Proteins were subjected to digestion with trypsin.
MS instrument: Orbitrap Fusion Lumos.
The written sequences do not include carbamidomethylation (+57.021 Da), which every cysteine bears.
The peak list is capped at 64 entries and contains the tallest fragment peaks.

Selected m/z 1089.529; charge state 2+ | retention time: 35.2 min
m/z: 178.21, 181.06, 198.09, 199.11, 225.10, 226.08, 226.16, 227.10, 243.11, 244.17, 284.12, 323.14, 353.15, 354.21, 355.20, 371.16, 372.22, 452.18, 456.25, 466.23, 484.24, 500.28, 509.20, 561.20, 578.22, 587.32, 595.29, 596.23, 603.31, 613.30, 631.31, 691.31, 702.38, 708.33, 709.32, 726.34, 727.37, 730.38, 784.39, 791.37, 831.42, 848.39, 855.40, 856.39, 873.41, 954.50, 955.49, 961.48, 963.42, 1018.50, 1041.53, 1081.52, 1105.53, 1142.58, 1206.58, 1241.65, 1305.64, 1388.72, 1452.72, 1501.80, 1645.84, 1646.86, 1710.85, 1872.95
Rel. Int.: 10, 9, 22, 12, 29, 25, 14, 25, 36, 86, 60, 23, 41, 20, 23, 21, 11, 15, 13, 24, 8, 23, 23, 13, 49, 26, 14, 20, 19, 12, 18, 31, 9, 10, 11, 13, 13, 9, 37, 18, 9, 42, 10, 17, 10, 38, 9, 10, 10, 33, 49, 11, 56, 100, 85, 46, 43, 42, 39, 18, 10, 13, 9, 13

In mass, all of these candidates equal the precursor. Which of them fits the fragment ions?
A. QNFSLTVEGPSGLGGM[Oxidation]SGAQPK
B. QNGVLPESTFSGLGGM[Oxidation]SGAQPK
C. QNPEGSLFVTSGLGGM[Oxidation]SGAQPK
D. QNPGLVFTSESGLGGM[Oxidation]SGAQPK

(C)
The counts of b and y ions that match are 10 for A, 10 for B, 15 for C and 10 for D.

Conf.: 99%
Peak annotations:
244.17	y_2
372.22	y_3
500.28	y_5
587.32	y_6
791.37	y_8
848.39	y_9
961.48	y_10
1018.50	y_11
1105.53	y_12
1206.58	y_13
1305.64	y_14
1452.72	y_15
243.11	b_2
726.34	b_7
873.41	b_8
226.16	y_2-H2O
354.21	y_3-H2O
355.20	y_3-NH3
727.37	y_8-CH4SO
784.39	y_9-CH4SO
954.50	y_11-CH4SO
1041.53	y_12-CH4SO
1142.58	y_13-CH4SO
1241.65	y_14-CH4SO
1388.72	y_15-CH4SO
1501.80	y_16-CH4SO
225.10	b_2-H2O
226.08	b_2-NH3
323.14	b_3-NH3
452.18	b_4-NH3
509.20	b_5-NH3
596.23	b_6-NH3
708.33	b_7-H2O
709.32	b_7-NH3
855.40	b_8-H2O
856.39	b_8-NH3
199.11	internal PE-CO
227.10	internal PE
284.12	internal PEG
371.16	internal PEGS
484.24	internal PEGSL
631.31	internal PEGSLF